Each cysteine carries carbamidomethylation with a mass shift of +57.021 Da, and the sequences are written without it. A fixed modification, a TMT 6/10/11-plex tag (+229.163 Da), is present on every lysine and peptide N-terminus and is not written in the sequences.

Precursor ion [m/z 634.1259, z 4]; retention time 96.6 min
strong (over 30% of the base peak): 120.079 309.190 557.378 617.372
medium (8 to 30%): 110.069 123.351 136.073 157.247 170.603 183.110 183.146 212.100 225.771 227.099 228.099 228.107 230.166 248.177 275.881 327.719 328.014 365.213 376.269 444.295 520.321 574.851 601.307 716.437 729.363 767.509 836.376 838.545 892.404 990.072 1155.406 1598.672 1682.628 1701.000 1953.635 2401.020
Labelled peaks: y1 +K = 376.27, y3 +GS = 520.32, y4 +P = 617.37, y4^2 = 309.19, y5 +V = 716.44, b2 +TI = 444.30, b3 +I = 557.38, b5 +PL = 767.51, b6 +A = 838.55, internal-PN = 212.10, cleaved tag = 230.17
Interpretation: TIIPLATAPNVQQIQVPGSK
Chance of being right: 0.90
PTMs: only the fixed ones
Precursor error: -11.8 ppm
Backbone bonds with an ion: 8 of 19
From protein: Protein lin-54 homolog (Lin54, Q571G4)
Residues: 338-357
Protein's organism: Mus musculus
Stretches of unproven order: T1-I2, P4-L5, T7-Q15, G18-S19

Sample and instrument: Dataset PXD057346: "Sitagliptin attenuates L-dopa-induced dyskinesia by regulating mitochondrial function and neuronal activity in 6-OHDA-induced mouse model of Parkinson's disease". The sample was obtained from Mus musculus. Conditions of this sample: run type: fraction series; material: striatum; mixed conditions: vehicle + L-dopa and sitagliptin + L-dopa; fraction: fraction 03. Peptides were generated by digestion with trypsin. Acquisition details: instrument Orbitrap Exploris 240, fragmentation HCD.